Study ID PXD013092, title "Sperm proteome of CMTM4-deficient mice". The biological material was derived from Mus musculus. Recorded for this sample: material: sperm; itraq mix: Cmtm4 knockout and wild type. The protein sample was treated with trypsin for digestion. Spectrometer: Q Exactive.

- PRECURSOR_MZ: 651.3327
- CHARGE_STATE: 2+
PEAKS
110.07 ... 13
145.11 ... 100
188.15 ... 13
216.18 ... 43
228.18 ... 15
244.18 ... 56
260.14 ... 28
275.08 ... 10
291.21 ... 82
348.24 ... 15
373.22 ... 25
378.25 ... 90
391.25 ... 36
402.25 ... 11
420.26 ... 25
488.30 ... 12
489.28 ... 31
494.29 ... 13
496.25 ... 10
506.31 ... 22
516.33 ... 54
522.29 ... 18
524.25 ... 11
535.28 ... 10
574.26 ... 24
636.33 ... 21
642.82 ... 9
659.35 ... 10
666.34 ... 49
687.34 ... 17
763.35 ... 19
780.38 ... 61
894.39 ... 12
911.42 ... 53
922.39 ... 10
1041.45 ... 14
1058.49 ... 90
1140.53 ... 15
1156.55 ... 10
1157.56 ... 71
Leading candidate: (itraq4)-VFMNC(cam)QSK(itraq4) (0.99)
Mods: an iTRAQ 4-plex tag on the N-terminus, carbamidomethylation on C5 and an iTRAQ 4-plex tag on K8; Calculated mass: 1300.6511 Da; Error: -0.2 ppm; Explained intensity: 69%; Backbone bonds with an ion: 7 of 7; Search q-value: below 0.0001; Protein match: UDP-glucose:glycoprotein glucosyltransferase 1 (Uggt1, Q6P5E4); Stretches of unproven order: none
Assignments: cleaved tag (145.11), a1 (216.18), b1 (244.18), int NC(cam) (275.08), y1 (291.21), y2 (378.25), b2 (391.25), y3-H2O (488.30), y3-NH3 (489.28), a3 (494.29), y3 (506.31), b3 (522.29), b4 (636.33), precursor-NH3^2 (642.82), y4 (666.34), y5-NH3 (763.35), y5 (780.38), y6-NH3 (894.39), y6 (911.42), y7-NH3 (1041.45), y7 (1058.49)